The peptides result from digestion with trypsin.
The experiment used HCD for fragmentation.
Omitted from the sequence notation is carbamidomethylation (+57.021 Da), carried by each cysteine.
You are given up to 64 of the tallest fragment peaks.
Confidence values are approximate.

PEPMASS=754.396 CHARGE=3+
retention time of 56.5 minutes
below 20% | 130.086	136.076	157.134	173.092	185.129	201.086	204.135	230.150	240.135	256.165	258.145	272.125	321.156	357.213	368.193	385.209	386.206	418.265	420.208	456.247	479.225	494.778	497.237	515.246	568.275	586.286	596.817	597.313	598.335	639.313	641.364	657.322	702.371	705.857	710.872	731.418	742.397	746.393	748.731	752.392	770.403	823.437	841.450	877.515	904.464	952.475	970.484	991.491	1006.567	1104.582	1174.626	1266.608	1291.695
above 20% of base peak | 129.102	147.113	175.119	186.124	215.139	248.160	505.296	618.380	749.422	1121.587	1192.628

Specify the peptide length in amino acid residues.
Length: 22 residues.

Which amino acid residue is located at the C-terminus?
Lysine [K].

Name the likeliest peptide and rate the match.
1. EAGKEAALAEVADEKMLSGLTK (99%)

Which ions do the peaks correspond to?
[(129.102, "y1-H2O"), (130.086, "y1-NH3"), (147.113, "y1"), (157.134, "internal AL-CO"), (173.092, "a2"), (185.129, "internal AL"), (186.124, "internal GK"), (201.086, "b2"), (215.139, "internal LT"), (230.150, "y2-H2O"), (240.135, "internal KE-H2O"), (248.160, "y2"), (256.165, "internal AAL"), (258.145, "internal KE"), (272.125, "internal EAA"), (368.193, "b4-H2O"), (385.209, "internal EAAL"), (386.206, "b4"), (418.265, "y4"), (494.778, "y9-H2O^2+"), (497.237, "b5-H2O"), (505.296, "y5"), (515.246, "b5"), (568.275, "b6-H2O"), (586.286, "b6"), (596.817, "y11^2+"), (597.313, "y11^2+ isotope"), (618.380, "y6"), (639.313, "b7-H2O"), (657.322, "b7"), (710.872, "y13^2+"), (731.418, "y7-H2O"), (746.393, "y14^2+"), (748.731, "p-NH3^3+"), (749.422, "y7"), (752.392, "b8-H2O"), (770.403, "b8"), (823.437, "b9-H2O"), (841.450, "b9"), (877.515, "y8"), (952.475, "b10-H2O"), (970.484, "b10"), (1006.567, "y9"), (1121.587, "y10"), (1174.626, "y11-H2O"), (1192.628, "y11"), (1291.695, "y12")]

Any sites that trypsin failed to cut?
The missed-cleavage count is 2, with no cut after K4 and K15.